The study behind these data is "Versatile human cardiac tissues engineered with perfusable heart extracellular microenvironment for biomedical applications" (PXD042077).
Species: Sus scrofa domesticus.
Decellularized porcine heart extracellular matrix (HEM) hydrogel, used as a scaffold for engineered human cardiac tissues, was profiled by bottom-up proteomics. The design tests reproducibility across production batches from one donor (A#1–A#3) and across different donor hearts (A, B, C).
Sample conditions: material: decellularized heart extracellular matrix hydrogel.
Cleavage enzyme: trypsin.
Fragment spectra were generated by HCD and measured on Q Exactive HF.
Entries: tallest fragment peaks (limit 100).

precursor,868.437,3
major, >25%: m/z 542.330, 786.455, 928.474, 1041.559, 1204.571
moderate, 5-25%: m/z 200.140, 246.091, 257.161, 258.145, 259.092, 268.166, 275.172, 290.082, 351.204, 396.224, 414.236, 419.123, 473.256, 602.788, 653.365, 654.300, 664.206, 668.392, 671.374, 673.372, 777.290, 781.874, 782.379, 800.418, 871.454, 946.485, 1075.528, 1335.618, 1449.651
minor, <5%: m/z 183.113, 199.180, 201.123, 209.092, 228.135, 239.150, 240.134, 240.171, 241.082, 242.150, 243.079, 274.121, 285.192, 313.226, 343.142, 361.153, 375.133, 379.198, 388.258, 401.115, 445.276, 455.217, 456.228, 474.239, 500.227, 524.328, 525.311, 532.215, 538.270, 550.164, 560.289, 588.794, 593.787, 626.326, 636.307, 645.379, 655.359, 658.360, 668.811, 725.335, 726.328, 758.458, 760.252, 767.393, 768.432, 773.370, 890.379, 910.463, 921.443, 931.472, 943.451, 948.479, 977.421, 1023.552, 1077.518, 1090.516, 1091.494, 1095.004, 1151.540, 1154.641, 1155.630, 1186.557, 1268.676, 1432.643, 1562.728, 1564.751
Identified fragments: y2 (275.17), y3 (388.26), y4 (445.28), y5 (542.33), y6 (671.37), y7 (800.42), y8 (871.45), y9 (928.47), y10 (1041.56), y11 (1154.64), y12 (1268.68), b2 (200.14), b3 (313.23), b4 (473.26), b5 (560.29), b6 (673.37), b7 (786.46), b8 (946.49), b9 (1075.53), b9++ (538.27), b10 (1204.57), b10++ (602.79), b11 (1335.62), b12 (1449.65), b12++ (725.34), b13 (1562.73), b13++ (781.87), y2-H2O (257.16), y2-NH3 (258.15), y5-NH3 (525.31), y6-H2O (653.37), y9-H2O (910.46), y10-H2O (1023.55), y12-NH3++ (626.33), b2-NH3 (183.11), b4-NH3 (456.23), b6-H2O (655.36), b10-H2O (1186.56), b10-H2O++ (593.79), b12-NH3 (1432.64), b13-NH3++ (773.37), a6 (645.38), a7 (758.46), internal SL (201.12), internal NI (228.14), internal EE-H2O (241.08), internal IQ (242.15), internal MN (246.09), internal EE (259.09), internal PGI (268.17), internal LC[Carbamidomethyl] (274.12), internal C[Carbamidomethyl]E (290.08), internal LC[Carbamidomethyl]S-H2O (343.14), internal LC[Carbamidomethyl]S (361.15), internal EMN (375.13), internal PGIQ (396.22), internal C[Carbamidomethyl]EE-H2O (401.12), internal C[Carbamidomethyl]EE (419.12), internal LC[Carbamidomethyl]SL (474.24), internal C[Carbamidomethyl]EEM (550.16), b13++ M+1 (782.38)
Suggested sequence: KALC[Carbamidomethyl]SLIC[Carbamidomethyl]EEMNILGAEEPGIQK
Assignment confidence: almost certain
Modifications: carbamidomethylation on C4 and carbamidomethylation on C8
Elemental formula: C110H187N29O37S3
Share of listed intensity explained: 83%